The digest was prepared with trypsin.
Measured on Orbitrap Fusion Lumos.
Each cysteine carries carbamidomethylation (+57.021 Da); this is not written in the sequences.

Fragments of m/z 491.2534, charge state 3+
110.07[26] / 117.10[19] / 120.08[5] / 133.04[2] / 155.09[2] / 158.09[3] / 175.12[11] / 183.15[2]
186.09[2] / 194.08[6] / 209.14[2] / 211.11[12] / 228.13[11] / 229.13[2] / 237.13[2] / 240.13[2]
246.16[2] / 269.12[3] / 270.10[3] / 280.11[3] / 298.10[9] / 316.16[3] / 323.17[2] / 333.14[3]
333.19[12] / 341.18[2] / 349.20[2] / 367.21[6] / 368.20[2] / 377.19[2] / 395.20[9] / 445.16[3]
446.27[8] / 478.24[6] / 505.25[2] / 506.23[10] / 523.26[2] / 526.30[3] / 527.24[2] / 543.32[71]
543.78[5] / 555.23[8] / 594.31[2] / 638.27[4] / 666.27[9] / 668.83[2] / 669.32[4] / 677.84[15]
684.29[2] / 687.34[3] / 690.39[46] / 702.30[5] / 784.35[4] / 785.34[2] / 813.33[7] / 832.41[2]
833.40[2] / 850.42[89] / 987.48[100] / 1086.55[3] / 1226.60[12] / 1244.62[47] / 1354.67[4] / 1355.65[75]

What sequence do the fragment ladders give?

Neutral mass 1470.738 Da (precursor m/z 491.2534, 3+).

The y series is read from the C-terminus and starts from water plus a proton (19.018):
y1 175.12: +156.10 = R
y2 246.16: +71.04 = A
y3 333.19: +87.03 = S
y4 446.27: +113.08 = L/I
y5 543.32: +97.05 = P
y6 690.39: +147.07 = F
y7 850.42: +160.03 = C(+57.02)
y8 987.48: +137.06 = H
y9 1086.55: +99.07 = V
y11 1244.62: +158.07 = a gap consistent with A + S, or G + T
Remainder from the last y ion to MH+: 227.13 = a gap consistent with A + R, or L/I + N, or Q + V

From a start of one proton (1.007), the b ions read from the N-terminal end:
b2 228.13: +227.12 = a gap consistent with A + R, or L/I + N, or Q + V
b? 1226.60: +998.47 = an unresolved gap
(MH+ - H2O) less the final b ion: 227.14 = a gap consistent with A + R, or L/I + N, or Q + V

Together the steps give (227.12 Da)(158.07 Da)VHCFPLSAR, with each open stretch written as its mass. L = Leu or Ile.

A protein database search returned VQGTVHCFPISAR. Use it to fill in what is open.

VQ weighs 227.127, for the gap of 227.12.
GT weighs 158.069, for the gap of 158.07.
Calculated mass 1470.740 Da; observed 1470.738 Da.

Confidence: near certain, 99%
Peak identities: imm. H = 110.07; imm. F = 120.08; imm. C(cam) = 133.04; y1-NH3 = 158.09; y1 = 175.12; int(QG) = 186.09; int(VH-CO) = 209.14; b2-NH3 = 211.11; b2 = 228.13; int(VH) = 237.13; y2 = 246.16; int(HC) = 298.10; y3-NH3 = 316.16; y3 = 333.19; b4-H2O = 368.20; int(GTVH) = 395.20; int(HCF) = 445.16; y4 = 446.27; y5-NH3 = 526.30; y5 = 543.32; y9++ = 543.78; y12-H2O++ = 677.84; y6 = 690.39; y7-H2O = 832.41; y7-NH3 = 833.40; y7 = 850.42; y8 = 987.48; y9 = 1086.55; b11 = 1226.60; y11 = 1244.62; y12-H2O = 1354.67; y12-NH3 = 1355.65